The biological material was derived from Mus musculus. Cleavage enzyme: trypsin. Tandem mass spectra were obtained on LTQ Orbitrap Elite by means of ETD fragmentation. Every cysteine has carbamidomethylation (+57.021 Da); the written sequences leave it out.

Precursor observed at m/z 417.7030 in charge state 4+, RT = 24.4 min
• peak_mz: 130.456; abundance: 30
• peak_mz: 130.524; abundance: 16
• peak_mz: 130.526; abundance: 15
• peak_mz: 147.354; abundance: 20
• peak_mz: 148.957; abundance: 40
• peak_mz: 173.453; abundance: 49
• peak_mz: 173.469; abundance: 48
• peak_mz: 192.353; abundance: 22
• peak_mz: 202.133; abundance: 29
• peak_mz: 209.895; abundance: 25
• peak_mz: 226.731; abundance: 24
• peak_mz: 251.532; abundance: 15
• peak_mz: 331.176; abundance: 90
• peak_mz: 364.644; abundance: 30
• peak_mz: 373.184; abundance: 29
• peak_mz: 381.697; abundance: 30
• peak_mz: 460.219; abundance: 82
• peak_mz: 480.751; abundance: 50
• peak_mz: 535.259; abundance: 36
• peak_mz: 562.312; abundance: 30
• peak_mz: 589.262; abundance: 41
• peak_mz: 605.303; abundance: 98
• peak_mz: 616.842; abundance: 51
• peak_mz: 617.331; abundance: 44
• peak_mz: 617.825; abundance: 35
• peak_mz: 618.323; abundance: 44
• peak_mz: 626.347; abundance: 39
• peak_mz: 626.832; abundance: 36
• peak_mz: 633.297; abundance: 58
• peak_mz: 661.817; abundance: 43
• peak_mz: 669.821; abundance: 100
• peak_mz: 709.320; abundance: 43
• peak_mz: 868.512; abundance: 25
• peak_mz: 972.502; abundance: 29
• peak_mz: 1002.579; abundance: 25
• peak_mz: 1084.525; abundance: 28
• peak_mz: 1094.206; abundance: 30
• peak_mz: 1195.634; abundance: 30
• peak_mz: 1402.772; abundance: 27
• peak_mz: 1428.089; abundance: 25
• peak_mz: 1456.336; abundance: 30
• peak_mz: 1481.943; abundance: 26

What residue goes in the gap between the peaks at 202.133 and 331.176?
For a gap of 129.043, the match is glutamate (E), with residue mass 129.043.

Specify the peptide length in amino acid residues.
Length: 15 residues.

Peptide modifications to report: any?
None.

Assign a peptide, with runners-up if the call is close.
EVTGMSSSKREEEAK 0.99

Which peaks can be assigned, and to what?
202.133 (z2), 331.176 (z3), 373.184 (z6^2+), 460.219 (z4), 480.751 (z8^2+), 535.259 (c5), 589.262 (z5), 605.303 (c11^2+), 633.297 (z11^2+), 661.817 (z12^2+), 669.821 (c12^2+), 709.320 (c7)

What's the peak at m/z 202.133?
That's z2 at m/z 202.133, in other words the last 2 residues (AK), charge 1+.

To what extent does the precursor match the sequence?
With a calculated m/z of 417.7031, the error comes to -0.2 ppm.

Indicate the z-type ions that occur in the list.
z2, z3, z4, z5, z6, z8, z11 and z12.